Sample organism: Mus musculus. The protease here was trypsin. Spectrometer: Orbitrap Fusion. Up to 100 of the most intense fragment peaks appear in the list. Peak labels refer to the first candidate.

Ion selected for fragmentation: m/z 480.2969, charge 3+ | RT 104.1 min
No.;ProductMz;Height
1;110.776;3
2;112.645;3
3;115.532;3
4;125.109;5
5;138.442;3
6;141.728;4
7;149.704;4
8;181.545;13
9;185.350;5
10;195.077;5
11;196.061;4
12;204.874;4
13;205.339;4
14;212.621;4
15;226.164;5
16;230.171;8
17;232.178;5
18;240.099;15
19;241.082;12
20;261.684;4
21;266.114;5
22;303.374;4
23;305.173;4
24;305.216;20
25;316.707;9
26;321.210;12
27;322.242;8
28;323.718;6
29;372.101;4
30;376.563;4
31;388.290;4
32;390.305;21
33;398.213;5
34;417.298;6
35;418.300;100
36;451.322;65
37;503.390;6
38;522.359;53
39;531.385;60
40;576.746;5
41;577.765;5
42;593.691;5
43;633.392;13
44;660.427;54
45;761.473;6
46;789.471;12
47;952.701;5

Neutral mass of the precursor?
Taking the proton mass 1.00728 off the m/z and then multiplying by 3 gives 1437.869 Da.

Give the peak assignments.
451.322  y1 +K[+304.2071]
226.164  y1 2+
522.359  y2 +A
261.684  y2 2+
418.300  b1 +[+304.2071]-L
531.385  b2 +L
660.427  b3 +E
789.471  b4 +E
633.392  y3-NH3
390.305  a1
503.390  a2
761.473  a4
305.216  whole tag

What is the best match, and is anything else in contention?
[+304.2071]-LLEEQAK[+304.2071] (very likely)

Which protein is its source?
Citron Rho-interacting kinase (Cit, P49025), residues 1193 to 1199 (other genes whose proteins hold it: 1).

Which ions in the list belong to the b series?
b1, b2, b3 and b4.